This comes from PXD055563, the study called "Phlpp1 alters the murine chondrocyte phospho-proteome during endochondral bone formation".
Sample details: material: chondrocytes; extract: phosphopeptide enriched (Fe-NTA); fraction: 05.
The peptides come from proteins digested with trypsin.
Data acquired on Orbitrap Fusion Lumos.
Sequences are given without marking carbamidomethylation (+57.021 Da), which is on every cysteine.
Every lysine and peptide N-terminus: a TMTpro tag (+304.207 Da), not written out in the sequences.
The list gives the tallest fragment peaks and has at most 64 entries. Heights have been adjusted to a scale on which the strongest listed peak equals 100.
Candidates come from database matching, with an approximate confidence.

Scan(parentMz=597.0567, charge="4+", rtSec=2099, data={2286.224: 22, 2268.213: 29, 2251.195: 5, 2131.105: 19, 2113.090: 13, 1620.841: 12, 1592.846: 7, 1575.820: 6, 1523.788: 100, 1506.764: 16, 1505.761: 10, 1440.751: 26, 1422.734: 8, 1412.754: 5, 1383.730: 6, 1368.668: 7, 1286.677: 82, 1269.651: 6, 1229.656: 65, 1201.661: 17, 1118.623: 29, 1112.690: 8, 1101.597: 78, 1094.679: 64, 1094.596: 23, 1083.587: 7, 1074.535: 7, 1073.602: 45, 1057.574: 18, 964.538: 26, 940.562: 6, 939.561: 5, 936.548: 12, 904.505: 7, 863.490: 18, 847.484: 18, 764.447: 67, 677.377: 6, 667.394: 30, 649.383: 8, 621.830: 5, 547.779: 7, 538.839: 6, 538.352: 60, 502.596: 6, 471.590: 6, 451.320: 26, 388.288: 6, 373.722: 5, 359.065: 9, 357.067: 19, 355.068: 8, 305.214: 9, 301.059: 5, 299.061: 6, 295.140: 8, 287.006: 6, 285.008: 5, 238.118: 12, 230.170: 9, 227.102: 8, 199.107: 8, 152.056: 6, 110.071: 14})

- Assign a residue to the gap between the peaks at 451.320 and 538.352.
  A residue mass of 87.032, that of serine (S), matches the observed gap of 87.032.

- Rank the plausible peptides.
  RVSSETHQGPGT(ph)PESK, almost certain

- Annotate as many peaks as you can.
  110.071 -> H immonium; 199.107 -> internal-PE-28; 227.102 -> internal-PE; 305.214 -> cleaved tag; 373.722 -> y4-18(2+); 451.320 -> y1; 538.352 -> y2; 649.383 -> y3-18; 667.394 -> y3; 764.447 -> y4; 847.484 -> y5-98; 863.490 -> b5; 904.505 -> y6-98; 936.548 -> a6; 964.538 -> b6; 1073.602 -> a7; 1083.587 -> b7-18; 1101.597 -> b7; 1201.661 -> a8; 1229.656 -> b8; 1269.651 -> b9-17; 1286.677 -> b9; 1383.730 -> b10; 1412.754 -> a11; 1422.734 -> b11-18; 1440.751 -> b11; 1523.788 -> b12-98; 1620.841 -> b13-98

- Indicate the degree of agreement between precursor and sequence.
  The calculated m/z equals 597.0568; accordingly, the error equals -0.2 ppm.

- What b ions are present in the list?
  b5, b6, b7, b8, b9, b10 and b11.

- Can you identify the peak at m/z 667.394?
  Ion y3 is the peak at m/z 667.394: the last 3 residues (ESK), charge 1+.